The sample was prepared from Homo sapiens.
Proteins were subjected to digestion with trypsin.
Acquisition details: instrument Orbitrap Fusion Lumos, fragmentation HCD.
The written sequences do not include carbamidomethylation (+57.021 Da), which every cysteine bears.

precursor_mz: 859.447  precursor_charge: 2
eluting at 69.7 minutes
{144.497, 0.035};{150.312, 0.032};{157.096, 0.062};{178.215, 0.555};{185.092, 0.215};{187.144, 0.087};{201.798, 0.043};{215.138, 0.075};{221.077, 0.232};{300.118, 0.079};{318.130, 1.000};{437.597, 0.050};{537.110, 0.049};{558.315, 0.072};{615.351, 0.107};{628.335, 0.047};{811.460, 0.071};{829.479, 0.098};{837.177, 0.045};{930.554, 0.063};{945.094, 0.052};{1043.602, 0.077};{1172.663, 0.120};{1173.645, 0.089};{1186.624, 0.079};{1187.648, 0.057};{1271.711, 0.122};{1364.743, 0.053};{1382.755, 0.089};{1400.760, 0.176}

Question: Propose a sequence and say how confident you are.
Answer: TLTGK[GG]TITLEVEPSD (99%)

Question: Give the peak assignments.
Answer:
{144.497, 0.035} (n/a);{150.312, 0.032} (n/a);{157.096, 0.062} (int(PS-CO));{178.215, 0.555} (n/a);{185.092, 0.215} (int(PS));{187.144, 0.087} (a2);{201.798, 0.043} (n/a);{215.138, 0.075} (b2);{221.077, 0.232} (y2);{300.118, 0.079} (y3-H2O);{318.130, 1.000} (y3);{437.597, 0.050} (n/a);{537.110, 0.049} (n/a);{558.315, 0.072} (n/a);{615.351, 0.107} (b5);{628.335, 0.047} (n/a);{811.460, 0.071} (b7-H2O);{829.479, 0.098} (b7);{837.177, 0.045} (n/a);{930.554, 0.063} (n/a);{945.094, 0.052} (n/a);{1043.602, 0.077} (b9);{1172.663, 0.120} (b10);{1173.645, 0.089} (n/a);{1186.624, 0.079} (n/a);{1187.648, 0.057} (n/a);{1271.711, 0.122} (b11);{1364.743, 0.053} (n/a);{1382.755, 0.089} (b12-H2O);{1400.760, 0.176} (b12)

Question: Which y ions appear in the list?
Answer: y2 and y3.

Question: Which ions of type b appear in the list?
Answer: b2, b5, b7, b9, b10, b11 and b12.

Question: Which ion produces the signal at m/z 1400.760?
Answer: m/z 1400.760 = b12; the first 12 residues (TLTGKTITLEVE), charge 1+.